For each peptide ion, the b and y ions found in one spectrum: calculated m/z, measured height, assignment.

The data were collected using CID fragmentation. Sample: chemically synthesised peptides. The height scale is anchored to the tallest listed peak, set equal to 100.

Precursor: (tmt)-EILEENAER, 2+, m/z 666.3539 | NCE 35
304.162, 3 (y2)
359.213, 66 (b1)
375.199, 5 (y3)
472.297, 68 (b2)
489.242, 68 (y4)
585.381, 63 (b3)
618.284, 58 (y5)
714.424, 100 (b4)
747.327, 29 (y6)
843.466, 88 (b5)
860.411, 60 (y7)
957.509, 37 (b6)
973.495, 67 (y8)
1028.546, 32 (b7)
1157.589, 58 (b8)

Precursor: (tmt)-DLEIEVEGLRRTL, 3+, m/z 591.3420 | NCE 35
273.180, 6 (y4^2)
345.197, 38 (b1)
358.232, 81 (y6^2)
389.251, 6 (y3)
458.281, 31 (b2)
472.288, 56 (y8^2)
536.809, 19 (y9^2)
657.872, 12 (y11^2)
658.436, 12 (y5)
692.388, 12 (b10^2)
700.408, 50 (b4)
714.414, 50 (y12^2)
715.457, 25 (y6)
770.438, 6 (b11^2)
829.450, 100 (b5)
928.519, 12 (b6)
1057.562, 19 (b7)

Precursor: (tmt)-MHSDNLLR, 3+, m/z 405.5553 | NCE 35
175.119, 18 (y1)
249.638, 46 (b2^2)
288.203, 22 (y2)
293.154, 35 (b3^2)
350.668, 100 (b4^2)
359.198, 19 (y6^2)
361.211, 33 (b1)
401.287, 15 (y3)
427.728, 2 (y7^2)
464.231, 26 (b6^2)
498.270, 62 (b2)
515.330, 70 (y4)
520.773, 4 (b7^2)
585.302, 2 (b3)
630.357, 33 (y5)
700.329, 6 (b4)
717.389, 35 (y6)
814.372, 1 (b5)

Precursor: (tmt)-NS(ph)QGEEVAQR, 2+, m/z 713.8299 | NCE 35
303.178, 9 (y2)
344.213, 32 (b1)
374.215, 37 (y3)
473.283, 78 (y4)
511.211, 18 (b2)
542.227, 13 (y9^2)
602.326, 69 (y5)
639.270, 5 (b3)
696.292, 63 (b4)
731.368, 15 (y6)
788.390, 64 (y7)
825.334, 37 (b5)
916.448, 100 (y8)
954.377, 46 (b6)
1053.445, 37 (b7)
1083.447, 8 (y9)
1124.482, 21 (b8)
1252.541, 21 (b9)

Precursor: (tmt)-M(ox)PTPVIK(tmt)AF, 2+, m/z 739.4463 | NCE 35
377.206, 2 (b1)
621.388, 2 (b7^2)
656.907, 2 (b8^2)
707.465, 100 (y4)
903.586, 2 (y6)
1101.687, 7 (y8)

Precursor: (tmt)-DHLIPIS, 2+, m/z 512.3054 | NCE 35
316.187, 54 (y3)
354.716, 3 (b4^2)
403.242, 7 (b5^2)
429.271, 2 (y4)
459.784, 20 (b6^2)
482.256, 2 (b2)
595.340, 4 (b3)
708.424, 100 (b4)

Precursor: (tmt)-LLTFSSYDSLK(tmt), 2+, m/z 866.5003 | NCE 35
343.254, 26 (b1)
376.276, 25 (y1)
456.338, 27 (b2)
489.360, 7 (y2)
557.386, 28 (b3)
576.392, 100 (y3)
691.419, 17 (y4)
704.454, 18 (b4)
791.486, 18 (b5)
854.482, 11 (y5)
878.518, 7 (b6)
941.514, 18 (y6)
1028.546, 35 (y7)
1041.582, 6 (b7)
1156.609, 87 (b8)
1175.615, 28 (y8)
1243.641, 7 (b9)
1276.662, 36 (y9)
1356.725, 9 (b10)
1389.746, 27 (y10)

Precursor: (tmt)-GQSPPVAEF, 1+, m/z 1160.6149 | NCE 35
415.250, 13 (b2)
502.282, 37 (b3)
562.287, 3 (y5)
599.335, 3 (b4)
659.340, 61 (y6)
746.372, 4 (y7)
795.456, 47 (b6)
866.493, 61 (b7)
874.430, 1 (y8)
995.536, 100 (b8)